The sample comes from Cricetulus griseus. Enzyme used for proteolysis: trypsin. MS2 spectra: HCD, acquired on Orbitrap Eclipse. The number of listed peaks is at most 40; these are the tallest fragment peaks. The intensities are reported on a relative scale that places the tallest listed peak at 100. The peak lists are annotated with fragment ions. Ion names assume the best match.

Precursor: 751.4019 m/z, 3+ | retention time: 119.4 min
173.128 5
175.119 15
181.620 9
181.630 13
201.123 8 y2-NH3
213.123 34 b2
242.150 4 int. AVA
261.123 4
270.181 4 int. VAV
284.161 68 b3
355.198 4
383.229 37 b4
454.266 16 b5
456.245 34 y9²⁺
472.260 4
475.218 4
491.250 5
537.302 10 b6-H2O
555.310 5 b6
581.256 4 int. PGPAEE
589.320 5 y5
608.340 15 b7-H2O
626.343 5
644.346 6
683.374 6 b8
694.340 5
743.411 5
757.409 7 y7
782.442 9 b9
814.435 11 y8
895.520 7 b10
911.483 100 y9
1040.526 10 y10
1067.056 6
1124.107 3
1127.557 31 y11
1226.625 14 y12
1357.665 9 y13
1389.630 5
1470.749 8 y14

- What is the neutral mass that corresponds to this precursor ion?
  Subtract 1.00728 from the m/z and multiply the result by 3: 2251.184 Da.

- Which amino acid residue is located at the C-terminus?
  Lysine (K).

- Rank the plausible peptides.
  (+42.01)-AVAVATAGVLMVSEPGPAEELAK (confidence 99%)

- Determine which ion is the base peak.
  At m/z 911.483: y9, corresponding to the last 9 residues (PGPAEELAK), charge 1+.

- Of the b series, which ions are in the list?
  b2, b3, b4, b5, b6, b8, b9 and b10.

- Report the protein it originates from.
  ATP-dependent RNA helicase DHX8 (A0A8C2MST9), residues 2 to 24.